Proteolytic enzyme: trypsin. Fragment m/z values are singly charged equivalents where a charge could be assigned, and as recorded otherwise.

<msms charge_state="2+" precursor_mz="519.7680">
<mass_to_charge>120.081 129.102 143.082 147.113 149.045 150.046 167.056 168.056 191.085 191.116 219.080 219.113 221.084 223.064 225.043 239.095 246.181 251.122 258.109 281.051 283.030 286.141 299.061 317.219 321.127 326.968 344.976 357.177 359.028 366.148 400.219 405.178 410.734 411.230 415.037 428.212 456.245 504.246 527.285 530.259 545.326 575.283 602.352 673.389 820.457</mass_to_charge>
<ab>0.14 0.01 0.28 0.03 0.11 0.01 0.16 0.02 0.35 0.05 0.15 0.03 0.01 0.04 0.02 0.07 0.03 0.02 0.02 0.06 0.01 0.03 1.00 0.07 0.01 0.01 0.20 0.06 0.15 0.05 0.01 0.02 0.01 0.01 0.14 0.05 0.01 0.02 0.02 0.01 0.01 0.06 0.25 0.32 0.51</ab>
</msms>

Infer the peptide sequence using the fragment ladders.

With m/z 519.7680 and charge 2+, the precursor has a neutral mass of 1037.521 Da.

Reading the y ions from the C-terminus, with water plus a proton (19.018) as the start:
y1 147.113: +128.095 = K
y2 246.181: +99.068 = V
y3 317.219: +71.038 = A
y5 545.326: +228.107 = maybe D + L/I, or E + V, or M + P; order not shown
y6 602.352: +57.026 = G
y7 673.389: +71.037 = A
y8 820.457: +147.068 = F
End of the y ladder to MH+: 218.07 = maybe A + M(+15.99), or M + S; order not shown

Series: b; read from: N-terminus; start: a proton (1.007):
b2 219.080: +218.073 = maybe A + M(+15.99), or M + S; order not shown
b3 366.148: +147.068 = F

These singly charged ions give only part of the sequence: <218.073>FAG<228.107>AVK.

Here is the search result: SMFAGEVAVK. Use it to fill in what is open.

SM accounts for the 218.073 gap (calc. 218.073).
EV accounts for the 228.107 gap (calc. 228.111).
Peptide mass: 1037.522 Da (calculated).

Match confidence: 0.99
Assignments:
mz,ion
147.113,y1
246.181,y2
317.219,y3
545.326,y5
602.352,y6
673.389,y7
820.457,y8
410.734,y8 2+
219.080,b2
366.148,b3
129.102,y1-H2O
191.085,a2
219.113,int(FA)
258.109,int(AGE)
286.141,int(GEV)
357.177,int(AGEV)
405.178,int(FAGE)
120.081,immonium F